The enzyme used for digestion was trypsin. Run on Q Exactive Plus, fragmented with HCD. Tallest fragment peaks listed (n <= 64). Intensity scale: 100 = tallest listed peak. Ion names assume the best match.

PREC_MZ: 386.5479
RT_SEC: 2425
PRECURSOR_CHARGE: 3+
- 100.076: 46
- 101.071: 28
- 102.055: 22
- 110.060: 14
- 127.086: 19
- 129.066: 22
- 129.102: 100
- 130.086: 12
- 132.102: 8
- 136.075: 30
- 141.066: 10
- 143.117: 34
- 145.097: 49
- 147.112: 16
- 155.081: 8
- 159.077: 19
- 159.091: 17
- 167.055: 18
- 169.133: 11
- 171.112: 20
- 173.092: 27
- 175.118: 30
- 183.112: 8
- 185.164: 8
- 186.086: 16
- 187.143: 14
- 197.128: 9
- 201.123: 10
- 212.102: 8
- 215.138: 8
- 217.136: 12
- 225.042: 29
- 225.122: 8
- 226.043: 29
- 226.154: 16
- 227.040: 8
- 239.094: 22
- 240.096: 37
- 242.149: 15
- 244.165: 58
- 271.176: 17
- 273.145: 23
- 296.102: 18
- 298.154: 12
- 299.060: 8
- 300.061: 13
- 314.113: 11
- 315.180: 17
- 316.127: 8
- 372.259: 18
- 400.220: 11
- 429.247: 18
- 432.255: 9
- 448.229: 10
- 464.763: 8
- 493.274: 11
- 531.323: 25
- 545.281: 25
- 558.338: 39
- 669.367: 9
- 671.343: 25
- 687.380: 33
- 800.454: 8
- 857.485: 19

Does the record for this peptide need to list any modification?
Negative.

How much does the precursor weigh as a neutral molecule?
1156.622 Da = 3 × (m/z − 1.00728).

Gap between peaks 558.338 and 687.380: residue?
Peak-to-peak difference 129.042; matches glutamate (E), residue mass 129.043.

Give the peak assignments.
y1 = 147.112, y2 = 244.165, y3 = 372.259, y4 = 558.338, y5 = 687.380, y7 = 857.485, y7(2+) = 429.247, y8(2+) = 464.763, y9(2+) = 493.274, b2 = 173.092, y1-H2O = 129.102, y1-NH3 = 130.086, y2-H2O = 226.154, y5-H2O = 669.367, b2-H2O = 155.081, b3-H2O = 212.102, a2 = 145.097, int GAG = 186.086, int AGL = 242.149, immonium E = 102.055, immonium W = 159.091

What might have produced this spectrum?
ATGAGLEWKPK [confident]

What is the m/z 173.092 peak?
Assignment for m/z 173.092: b2, i.e. the first 2 residues (AT), charge 1+.

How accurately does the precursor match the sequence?
By calculation the m/z is 386.5486, which means an error of -1.9 ppm.

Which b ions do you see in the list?
b2.

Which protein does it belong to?
GBF-interacting protein 1 N-terminal domain-containing protein (AXG93_3415s1270, A0A176WEL4), residues 420 to 430.